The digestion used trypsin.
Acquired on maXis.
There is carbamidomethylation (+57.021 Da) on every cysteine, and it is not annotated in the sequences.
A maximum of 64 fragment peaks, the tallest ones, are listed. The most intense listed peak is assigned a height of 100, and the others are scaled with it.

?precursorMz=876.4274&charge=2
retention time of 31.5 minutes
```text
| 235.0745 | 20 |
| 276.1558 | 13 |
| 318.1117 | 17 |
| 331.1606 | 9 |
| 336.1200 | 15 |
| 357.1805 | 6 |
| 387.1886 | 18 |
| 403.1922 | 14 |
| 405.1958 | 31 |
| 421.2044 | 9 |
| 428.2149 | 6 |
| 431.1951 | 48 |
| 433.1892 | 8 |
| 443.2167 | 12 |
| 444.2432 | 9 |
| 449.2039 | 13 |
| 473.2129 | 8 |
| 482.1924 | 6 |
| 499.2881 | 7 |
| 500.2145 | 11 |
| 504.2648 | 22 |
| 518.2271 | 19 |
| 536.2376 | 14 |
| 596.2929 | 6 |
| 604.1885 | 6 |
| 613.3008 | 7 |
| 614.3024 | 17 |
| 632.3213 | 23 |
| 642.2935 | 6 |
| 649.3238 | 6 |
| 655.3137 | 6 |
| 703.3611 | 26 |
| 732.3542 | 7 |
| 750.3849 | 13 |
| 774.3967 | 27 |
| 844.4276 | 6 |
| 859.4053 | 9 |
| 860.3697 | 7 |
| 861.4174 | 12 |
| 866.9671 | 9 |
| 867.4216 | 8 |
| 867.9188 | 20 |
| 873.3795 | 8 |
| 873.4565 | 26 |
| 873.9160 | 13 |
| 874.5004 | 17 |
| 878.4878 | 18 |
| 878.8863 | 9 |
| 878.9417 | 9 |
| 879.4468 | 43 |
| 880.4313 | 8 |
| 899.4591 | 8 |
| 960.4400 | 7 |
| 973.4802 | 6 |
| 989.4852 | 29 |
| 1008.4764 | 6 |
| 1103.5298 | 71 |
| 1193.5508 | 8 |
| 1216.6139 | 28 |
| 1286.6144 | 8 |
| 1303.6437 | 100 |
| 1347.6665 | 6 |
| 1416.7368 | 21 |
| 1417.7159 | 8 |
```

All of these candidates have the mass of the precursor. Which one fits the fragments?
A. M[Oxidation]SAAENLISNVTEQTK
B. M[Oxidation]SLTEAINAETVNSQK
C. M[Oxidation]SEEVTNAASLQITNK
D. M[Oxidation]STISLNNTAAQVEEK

M[Oxidation]STISLNNTAAQVEEK, listed as D.

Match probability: 0.99
Matched peaks:
- b2+, 235.0745
- y2+, 276.1558
- b3-H2O+, 318.1117
- b3+, 336.1200
- y3-H2O+, 387.1886
- y3+, 405.1958
- int(AQVE), 428.2149
- b4-H2O+, 431.1951
- b4+, 449.2039
- y4+, 504.2648
- b5-H2O+, 518.2271
- b5+, 536.2376
- y5+, 632.3213
- b6+, 649.3238
- y6+, 703.3611
- y14-H2O++, 750.3849
- y7+, 774.3967
- p-CH4SO++, 844.4276
- b8-H2O+, 859.4053
- b8-NH3+, 860.3697
- p-H2O++, 867.4216
- p-NH3++, 867.9188
- b9-H2O+, 960.4400
- y9+, 989.4852
- y10+, 1103.5298
- y11+, 1216.6139
- y12-NH3+, 1286.6144
- y12+, 1303.6437
- b13+, 1347.6665
- y13+, 1416.7368